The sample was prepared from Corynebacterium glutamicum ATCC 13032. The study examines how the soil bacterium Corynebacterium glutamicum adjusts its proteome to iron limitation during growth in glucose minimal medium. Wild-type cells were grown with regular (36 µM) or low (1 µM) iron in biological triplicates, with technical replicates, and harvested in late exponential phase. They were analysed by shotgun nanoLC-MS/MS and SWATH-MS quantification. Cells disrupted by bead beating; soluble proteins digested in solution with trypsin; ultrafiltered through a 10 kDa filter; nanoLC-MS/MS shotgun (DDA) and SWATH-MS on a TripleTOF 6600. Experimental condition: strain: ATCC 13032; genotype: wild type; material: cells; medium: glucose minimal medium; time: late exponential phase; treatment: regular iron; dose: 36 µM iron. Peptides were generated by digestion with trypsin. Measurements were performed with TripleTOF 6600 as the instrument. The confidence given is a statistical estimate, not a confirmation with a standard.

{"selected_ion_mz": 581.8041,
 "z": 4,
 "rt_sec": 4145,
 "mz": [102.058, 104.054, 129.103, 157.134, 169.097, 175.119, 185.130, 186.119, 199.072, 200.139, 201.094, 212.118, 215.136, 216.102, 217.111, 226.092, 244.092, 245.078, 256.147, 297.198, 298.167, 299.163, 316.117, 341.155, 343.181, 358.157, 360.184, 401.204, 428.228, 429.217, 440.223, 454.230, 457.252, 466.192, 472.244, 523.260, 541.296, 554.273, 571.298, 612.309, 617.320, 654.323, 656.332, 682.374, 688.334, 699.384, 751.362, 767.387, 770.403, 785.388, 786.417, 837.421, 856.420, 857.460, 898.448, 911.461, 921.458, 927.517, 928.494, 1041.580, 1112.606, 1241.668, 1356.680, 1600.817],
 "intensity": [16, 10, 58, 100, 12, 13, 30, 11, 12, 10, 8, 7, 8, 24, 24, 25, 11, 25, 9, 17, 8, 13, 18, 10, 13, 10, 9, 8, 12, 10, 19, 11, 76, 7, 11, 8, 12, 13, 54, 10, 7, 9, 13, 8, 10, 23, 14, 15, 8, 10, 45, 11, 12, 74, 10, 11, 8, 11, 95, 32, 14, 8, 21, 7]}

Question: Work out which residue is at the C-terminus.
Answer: Arginine [R].

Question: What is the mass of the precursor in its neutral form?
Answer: 2323.187 Da. Working: subtract the proton mass 1.00728 from the m/z, then multiply by 4.

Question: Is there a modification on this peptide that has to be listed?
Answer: None.

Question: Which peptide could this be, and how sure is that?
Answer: AINEPAKMIDEAIAASKNPNAR
Posterior probability: 99%
Competing matches: none found

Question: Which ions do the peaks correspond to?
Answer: a2 157.13, y9 928.49, y4 457.25, y8 857.46, y5 571.30, y7 786.42, y10 1041.58, b2 185.13, int(DE) 245.08, y6 699.38, y13 1356.68, y4-NH3 440.22, int(DEA) 316.12, y11 1112.61, y5-NH3 554.27, y1 175.12, int(PA) 169.10, b8++ 428.23, int(INEP) 454.23, int(NE) 244.09, b8-H2O 837.42, y9-NH3 911.46, int(AK) 200.14, imm(M) 104.05, y12 1241.67, y6-NH3 682.37, y15 1600.82

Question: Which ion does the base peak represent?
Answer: For m/z 157.134, the assignment is a2: the first 2 residues (AI), charge 1+, minus CO.

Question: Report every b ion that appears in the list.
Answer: b2 and b8.

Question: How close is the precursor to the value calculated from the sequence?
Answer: Theoretical m/z = 581.8061, thus error = -3.5 ppm.